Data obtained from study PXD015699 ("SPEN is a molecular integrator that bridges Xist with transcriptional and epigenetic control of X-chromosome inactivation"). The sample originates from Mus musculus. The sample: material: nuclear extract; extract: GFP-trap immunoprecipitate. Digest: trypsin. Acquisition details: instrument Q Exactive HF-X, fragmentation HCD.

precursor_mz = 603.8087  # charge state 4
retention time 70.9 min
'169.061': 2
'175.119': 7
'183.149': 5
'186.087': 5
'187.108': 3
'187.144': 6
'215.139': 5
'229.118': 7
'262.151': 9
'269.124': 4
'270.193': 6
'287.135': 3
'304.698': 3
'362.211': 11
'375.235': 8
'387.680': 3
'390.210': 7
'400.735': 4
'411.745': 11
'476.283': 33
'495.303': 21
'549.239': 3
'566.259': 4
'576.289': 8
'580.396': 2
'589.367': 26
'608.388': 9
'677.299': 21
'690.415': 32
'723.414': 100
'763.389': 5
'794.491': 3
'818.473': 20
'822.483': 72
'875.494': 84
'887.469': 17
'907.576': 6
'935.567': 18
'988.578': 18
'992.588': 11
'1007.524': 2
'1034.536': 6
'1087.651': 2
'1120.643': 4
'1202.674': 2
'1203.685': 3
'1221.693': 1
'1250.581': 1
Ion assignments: 175.119 = y1, 387.680 = b7(2+), 390.210 = y4, 549.239 = b5, 576.289 = y5, 677.299 = b6, 887.469 = y8, 1034.536 = y9, 1250.581 = b11
Interpretation: DRYGGQPLFSEKFPTLWSGAR (0.90)
PTMs: none
Precursor mass error: +1.4 ppm
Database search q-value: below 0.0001
From protein: Heterogeneous nuclear ribonucleoprotein U-like protein 2 (Hnrnpul2, Q00PI9)
Location: 260-280
Protein's organism: Mus musculus
Observed mass: 2411.206 Da
Residues the ladder does not order: D1-G5, L8-E11, P14-L16, S18-A20
Apparently also in the isolation window: RLPGAIDVIGQTITISR, 3+, precursor 604.02. Ions: 262.151 = y2, 270.193 = b2, 375.235 = y3, 476.283 = y4, 495.303 = b5, 589.367 = y5, 608.388 = b6, 690.415 = y6, 723.414 = b7, 818.473 = y7, 822.483 = b8, 875.494 = y8, 935.567 = b9, 988.578 = y9, 992.588 = b10, 1087.651 = y10, 1120.643 = b11, 1202.674 = y11, 1221.693 = b12